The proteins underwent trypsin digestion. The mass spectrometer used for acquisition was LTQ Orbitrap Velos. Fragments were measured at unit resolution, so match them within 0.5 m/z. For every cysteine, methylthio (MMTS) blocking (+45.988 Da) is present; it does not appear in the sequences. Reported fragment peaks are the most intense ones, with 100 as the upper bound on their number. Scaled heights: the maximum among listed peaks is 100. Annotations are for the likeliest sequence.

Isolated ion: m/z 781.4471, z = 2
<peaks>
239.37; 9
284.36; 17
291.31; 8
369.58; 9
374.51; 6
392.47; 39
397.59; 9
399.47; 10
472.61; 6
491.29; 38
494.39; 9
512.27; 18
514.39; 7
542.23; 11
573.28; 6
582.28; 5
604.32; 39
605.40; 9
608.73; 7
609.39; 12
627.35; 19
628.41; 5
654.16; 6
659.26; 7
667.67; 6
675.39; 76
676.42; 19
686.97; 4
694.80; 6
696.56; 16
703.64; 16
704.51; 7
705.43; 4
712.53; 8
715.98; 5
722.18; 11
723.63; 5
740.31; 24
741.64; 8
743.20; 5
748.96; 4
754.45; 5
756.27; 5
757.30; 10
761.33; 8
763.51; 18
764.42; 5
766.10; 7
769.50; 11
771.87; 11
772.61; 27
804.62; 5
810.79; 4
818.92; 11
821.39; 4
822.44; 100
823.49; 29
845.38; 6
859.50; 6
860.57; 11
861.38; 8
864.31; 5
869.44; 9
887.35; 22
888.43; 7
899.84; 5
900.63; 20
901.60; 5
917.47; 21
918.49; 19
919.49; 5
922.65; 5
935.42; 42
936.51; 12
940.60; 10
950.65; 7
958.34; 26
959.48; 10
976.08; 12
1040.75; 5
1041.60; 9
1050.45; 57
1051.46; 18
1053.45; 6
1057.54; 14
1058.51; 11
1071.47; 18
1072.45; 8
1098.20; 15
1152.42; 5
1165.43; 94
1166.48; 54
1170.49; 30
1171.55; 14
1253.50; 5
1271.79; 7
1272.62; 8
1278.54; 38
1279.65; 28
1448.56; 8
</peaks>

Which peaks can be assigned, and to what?
y5 = 491.29; y6 = 604.32; y7 = 675.39; y8 = 822.44; y9 = 935.42; y10 = 1050.45; y11 = 1165.43; y12 = 1278.54; y13²⁺ = 696.56; y14 = 1448.56; b5 = 512.27; b6 = 627.35; b7 = 740.31; b8 = 887.35; b9 = 958.34; b10 = 1071.47; b11 = 1170.49; b12 = 1271.79; y9-H2O = 917.47; b6-H2O = 609.39; b7-H2O = 722.18; b8-H2O = 869.44; b10-H2O = 1053.45; b11-H2O = 1152.42; b12-H2O = 1253.50; precursor-H2O²⁺ = 772.61; y6 isotope = 605.40; b6 isotope = 628.41; y7 isotope = 676.42; y8 isotope = 823.49; b8 isotope = 888.43; y9 isotope = 936.51; b9 isotope = 959.48; y10 isotope = 1051.46; b10 isotope = 1072.45; y11 isotope = 1166.48; b11 isotope = 1171.55; y12 isotope = 1279.65

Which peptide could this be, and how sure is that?
- IGLLDDLFALVTSGK (confidence 99%)

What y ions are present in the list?
y5, y6, y7, y8, y9, y10, y11, y12, y13 and y14.

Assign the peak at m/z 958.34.
For m/z 958.34, the assignment is b9: the first 9 residues (IGLLDDLFA), charge 1+.